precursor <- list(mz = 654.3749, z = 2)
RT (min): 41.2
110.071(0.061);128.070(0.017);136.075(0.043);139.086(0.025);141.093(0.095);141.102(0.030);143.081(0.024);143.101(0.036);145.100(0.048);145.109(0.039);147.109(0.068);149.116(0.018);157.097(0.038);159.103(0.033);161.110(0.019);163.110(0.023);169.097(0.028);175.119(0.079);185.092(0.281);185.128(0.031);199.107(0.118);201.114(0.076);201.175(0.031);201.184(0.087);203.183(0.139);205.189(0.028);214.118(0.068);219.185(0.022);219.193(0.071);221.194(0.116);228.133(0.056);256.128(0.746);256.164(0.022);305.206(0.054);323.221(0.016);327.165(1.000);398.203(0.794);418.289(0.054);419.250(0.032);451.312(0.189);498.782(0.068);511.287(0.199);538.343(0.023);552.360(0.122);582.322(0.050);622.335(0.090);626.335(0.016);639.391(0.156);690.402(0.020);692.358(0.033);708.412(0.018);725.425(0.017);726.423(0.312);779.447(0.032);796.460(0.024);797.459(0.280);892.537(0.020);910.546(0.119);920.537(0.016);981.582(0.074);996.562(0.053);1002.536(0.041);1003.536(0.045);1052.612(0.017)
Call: (ac)-AAAAAIASSTK(itraq8) - weak / (ac)-AAAAALASSTK(itraq8) - weak
These differ only by I and L, which have the same mass.
Observed mass: 1306.735 Da
Peak assignments (top candidate):
110.071(0.061) "?";128.070(0.017) "?";136.075(0.043) "?";139.086(0.025) "?";141.093(0.095) "?";141.102(0.030) "?";143.081(0.024) "AA internal";143.101(0.036) "?";145.100(0.048) "?";145.109(0.039) "?";147.109(0.068) "?";149.116(0.018) "?";157.097(0.038) "a2";159.103(0.033) "?";161.110(0.019) "?";163.110(0.023) "?";169.097(0.028) "?";175.119(0.079) "?";185.092(0.281) "b2";185.128(0.031) "AI internal";199.107(0.118) "?";201.114(0.076) "?";201.175(0.031) "?";201.184(0.087) "?";203.183(0.139) "?";205.189(0.028) "?";214.118(0.068) "AAA internal";219.185(0.022) "?";219.193(0.071) "?";221.194(0.116) "?";228.133(0.056) "a3";256.128(0.746) "b3";256.164(0.022) "AAI internal";305.206(0.054) "?";323.221(0.016) "?";327.165(1.000) "b4";398.203(0.794) "b5";418.289(0.054) "?";419.250(0.032) "?";451.312(0.189) "y1";498.782(0.068) "?";511.287(0.199) "b6";538.343(0.023) "?";552.360(0.122) "y2";582.322(0.050) "b7";622.335(0.090) "?";626.335(0.016) "?";639.391(0.156) "y3";690.402(0.020) "?";692.358(0.033) "?";708.412(0.018) "y4-H2O";725.425(0.017) "?";726.423(0.312) "y4";779.447(0.032) "y5-H2O";796.460(0.024) "?";797.459(0.280) "y5";892.537(0.020) "y6-H2O";910.546(0.119) "y6";920.537(0.016) "?";981.582(0.074) "y7";996.562(0.053) "?";1002.536(0.041) "?";1003.536(0.045) "?";1052.612(0.017) "y8"

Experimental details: Sample species: Triticum aestivum. The sample: strain: near-isogenic line pair qDSI.4B.1-8; material: flag leaf; time: 7 days after anthesis; fraction: 8. The proteins had been digested by trypsin. The mass spectrometer used for acquisition was Q Exactive HF.